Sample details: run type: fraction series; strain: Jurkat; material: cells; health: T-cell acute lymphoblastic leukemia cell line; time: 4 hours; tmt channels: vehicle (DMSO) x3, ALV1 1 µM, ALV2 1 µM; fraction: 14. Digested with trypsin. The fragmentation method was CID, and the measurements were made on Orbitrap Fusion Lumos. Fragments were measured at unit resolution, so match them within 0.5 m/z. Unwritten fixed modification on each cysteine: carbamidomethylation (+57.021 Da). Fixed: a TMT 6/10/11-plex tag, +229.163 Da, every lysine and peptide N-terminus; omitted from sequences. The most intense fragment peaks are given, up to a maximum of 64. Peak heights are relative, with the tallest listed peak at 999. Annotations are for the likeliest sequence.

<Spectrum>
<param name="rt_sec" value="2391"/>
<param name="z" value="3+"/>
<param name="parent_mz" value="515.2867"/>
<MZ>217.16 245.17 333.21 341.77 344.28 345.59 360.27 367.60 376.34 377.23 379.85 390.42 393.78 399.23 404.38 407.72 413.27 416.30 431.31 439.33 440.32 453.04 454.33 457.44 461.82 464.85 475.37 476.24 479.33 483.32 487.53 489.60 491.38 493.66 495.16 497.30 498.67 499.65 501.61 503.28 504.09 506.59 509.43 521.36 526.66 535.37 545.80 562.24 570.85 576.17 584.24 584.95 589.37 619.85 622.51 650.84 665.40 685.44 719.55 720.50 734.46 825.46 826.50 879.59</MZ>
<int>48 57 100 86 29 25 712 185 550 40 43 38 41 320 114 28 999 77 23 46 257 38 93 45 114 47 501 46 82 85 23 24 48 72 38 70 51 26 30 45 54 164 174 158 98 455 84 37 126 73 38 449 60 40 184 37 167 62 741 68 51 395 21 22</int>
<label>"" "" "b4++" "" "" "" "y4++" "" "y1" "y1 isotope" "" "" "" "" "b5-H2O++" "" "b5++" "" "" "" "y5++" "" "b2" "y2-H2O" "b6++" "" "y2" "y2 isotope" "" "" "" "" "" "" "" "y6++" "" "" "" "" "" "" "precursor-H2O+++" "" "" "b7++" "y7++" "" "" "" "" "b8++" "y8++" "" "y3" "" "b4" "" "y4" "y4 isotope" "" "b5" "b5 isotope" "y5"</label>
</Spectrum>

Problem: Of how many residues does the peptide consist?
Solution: Its length is 9 residues.

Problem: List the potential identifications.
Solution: HSPNCPFVK
ID confidence: 0.99
Runners-up: none

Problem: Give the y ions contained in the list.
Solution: y1, y2, y3, y4, y5, y6, y7 and y8.

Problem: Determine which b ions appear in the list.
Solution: b2, b4, b5, b6, b7 and b8.

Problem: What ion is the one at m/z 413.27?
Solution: m/z 413.27 is labelled b5++, which refers to the first 5 residues (HSPNC), charge 2+.

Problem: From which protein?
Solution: Dual E2 ubiquitin-conjugating enzyme/E3 ubiquitin-protein ligase BIRC6 (BIRC6, Q9NR09), residues 351 to 359.